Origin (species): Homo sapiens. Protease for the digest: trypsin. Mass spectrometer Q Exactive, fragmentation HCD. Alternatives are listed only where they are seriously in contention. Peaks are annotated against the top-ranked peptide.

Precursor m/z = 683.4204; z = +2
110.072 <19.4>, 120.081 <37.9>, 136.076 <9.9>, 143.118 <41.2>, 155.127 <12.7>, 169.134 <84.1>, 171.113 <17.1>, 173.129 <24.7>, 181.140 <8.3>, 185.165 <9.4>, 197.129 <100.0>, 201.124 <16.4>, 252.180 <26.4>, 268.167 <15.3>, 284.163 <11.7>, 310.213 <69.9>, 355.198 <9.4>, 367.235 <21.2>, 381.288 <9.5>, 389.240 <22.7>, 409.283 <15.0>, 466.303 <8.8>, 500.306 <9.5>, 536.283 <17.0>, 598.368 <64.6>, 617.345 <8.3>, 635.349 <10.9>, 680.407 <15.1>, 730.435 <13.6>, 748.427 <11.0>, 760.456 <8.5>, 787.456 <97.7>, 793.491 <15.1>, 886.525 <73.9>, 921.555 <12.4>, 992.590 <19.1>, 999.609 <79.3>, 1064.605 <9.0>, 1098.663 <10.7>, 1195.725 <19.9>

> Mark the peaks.
155.127 y1+ +K[Label:13C(6)15N(2)], 252.180 y2+ +P, 389.240 y3+ +H, 617.345 y5+ +LD, 730.435 y6+ +L, 787.456 y7+ +G, 886.525 y8+ +V, 999.609 y9+ +L, 500.306 y9++, 1195.725 y11+ +PV, 598.368 y11++, 171.113 b2+ +GI, 268.167 b3+ +P, 367.235 b4+ +V, 143.118 a2+, 169.134 internal PV-CO, 197.129 internal PV, 310.213 internal IPV, 409.283 internal PVLV, 466.303 internal PVLVG, 110.072 imm. H

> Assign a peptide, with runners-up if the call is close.
GIPVLVGLLDHPK[Label:13C(6)15N(2)]
ID confidence: high, 99%

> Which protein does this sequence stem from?
Catenin delta-1 (CTNND1, O60716), residues 409 to 421.